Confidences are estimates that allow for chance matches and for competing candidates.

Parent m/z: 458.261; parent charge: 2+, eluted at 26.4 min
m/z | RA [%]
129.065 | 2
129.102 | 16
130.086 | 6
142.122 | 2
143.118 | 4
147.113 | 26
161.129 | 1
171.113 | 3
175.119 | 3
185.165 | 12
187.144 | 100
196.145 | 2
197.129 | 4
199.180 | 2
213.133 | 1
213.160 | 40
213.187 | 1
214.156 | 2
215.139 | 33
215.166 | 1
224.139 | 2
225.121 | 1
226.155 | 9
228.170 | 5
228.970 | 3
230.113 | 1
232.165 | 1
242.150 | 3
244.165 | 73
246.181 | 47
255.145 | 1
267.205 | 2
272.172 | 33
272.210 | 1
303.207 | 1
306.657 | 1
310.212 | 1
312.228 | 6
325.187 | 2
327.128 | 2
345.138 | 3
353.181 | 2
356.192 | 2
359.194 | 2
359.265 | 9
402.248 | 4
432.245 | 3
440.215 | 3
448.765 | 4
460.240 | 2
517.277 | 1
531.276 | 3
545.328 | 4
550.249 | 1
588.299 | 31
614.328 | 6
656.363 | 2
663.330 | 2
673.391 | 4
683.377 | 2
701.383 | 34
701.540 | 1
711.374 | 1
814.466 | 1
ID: TLIGATDPK 0.99
Modified residues: none | Molecular formula: C40H70N10O14 | Calculated mass: 914.5073 Da | Backbone bonds with an ion: 8 of 8 | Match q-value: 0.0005
Explained peaks: 147.113 -> y1 | 244.165 -> y2 | 359.194 -> y3 | 460.240 -> y4 | 531.276 -> y5 | 588.299 -> y6 | 701.383 -> y7 | 814.466 -> y8 | 215.139 -> b2 | 129.102 -> y1-H2O | 130.086 -> y1-NH3 | 226.155 -> y2-H2O | 683.377 -> y7-H2O | 197.129 -> b2-H2O | 310.212 -> b3-H2O | 187.144 -> a2 | 129.065 -> int GA | 143.118 -> int IG-CO | 171.113 -> int IG | 230.113 -> int GAT | 242.150 -> int IGA | 345.138 -> int GATD

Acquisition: Conditions of this sample: organism: Metallosphaera javensis; material: whole cells; treatment: none (host monoculture). Proteins were subjected to digestion with trypsin. Fragmentation by HCD; spectra measured on Orbitrap Exploris 480.